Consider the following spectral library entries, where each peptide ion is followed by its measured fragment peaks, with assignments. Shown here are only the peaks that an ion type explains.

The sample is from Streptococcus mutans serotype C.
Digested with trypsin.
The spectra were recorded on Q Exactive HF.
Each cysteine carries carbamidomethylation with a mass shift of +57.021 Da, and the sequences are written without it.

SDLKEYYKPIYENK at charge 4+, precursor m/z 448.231
(129.102, 100) y1-H2O; (130.087, 5) y1-NH3; (136.076, 46) immonium Y; (147.113, 4) y1; (175.072, 6) a2
(203.067, 5) b2; (244.128, 4) y2-NH3; (261.157, 16) y2; (372.189, 6) y3-H2O; (374.208, 3) PIY internal
(382.202, 4) y6²⁺; (390.199, 5) y3; (553.261, 17) y4; (666.343, 5) y5; (673.834, 3) y10²⁺
(763.396, 31) y6
Confidence: very high